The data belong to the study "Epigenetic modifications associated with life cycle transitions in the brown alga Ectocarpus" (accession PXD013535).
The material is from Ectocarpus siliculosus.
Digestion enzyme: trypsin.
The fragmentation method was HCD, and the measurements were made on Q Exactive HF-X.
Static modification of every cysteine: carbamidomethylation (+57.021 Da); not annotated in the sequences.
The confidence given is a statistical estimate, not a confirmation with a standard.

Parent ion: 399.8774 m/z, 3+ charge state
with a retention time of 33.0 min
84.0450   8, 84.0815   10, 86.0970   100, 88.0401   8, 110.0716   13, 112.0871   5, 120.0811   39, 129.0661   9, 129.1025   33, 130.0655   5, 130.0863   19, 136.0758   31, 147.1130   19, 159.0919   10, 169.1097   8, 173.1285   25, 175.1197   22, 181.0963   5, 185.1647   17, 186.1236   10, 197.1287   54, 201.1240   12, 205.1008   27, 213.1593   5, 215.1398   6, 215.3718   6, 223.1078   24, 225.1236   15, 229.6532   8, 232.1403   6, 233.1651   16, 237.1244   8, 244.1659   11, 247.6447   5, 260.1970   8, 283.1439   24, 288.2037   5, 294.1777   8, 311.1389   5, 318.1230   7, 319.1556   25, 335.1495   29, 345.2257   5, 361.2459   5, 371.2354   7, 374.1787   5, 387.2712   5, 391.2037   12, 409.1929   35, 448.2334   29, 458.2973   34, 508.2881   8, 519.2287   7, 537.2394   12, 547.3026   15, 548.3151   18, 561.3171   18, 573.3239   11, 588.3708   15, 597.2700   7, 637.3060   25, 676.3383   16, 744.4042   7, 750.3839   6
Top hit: RHDLDLICR, probability 99%
Mods: only the fixed ones
Monoisotopic mass: 1196.6084 Da
Precursor error: +1.6 ppm
Bond coverage: 6 of 8
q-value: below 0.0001
Residues whose order the peaks leave open: R1-D3
Explained peaks:
- 86.0970: immonium L/I
- 409.1929: b3+
- 335.1495: y2+
- 448.2334: y3+
- 205.1008: b3++
- 637.3060: b5+
- 319.1556: b5++
- 175.1197: y1+
- 561.3171: y4+
- 676.3383: y5+
- 110.0716: immonium H
- 88.0401: immonium D
- 318.1230: y2-NH3+
- 750.3839: b6+
- 112.0871: immonium R-NH3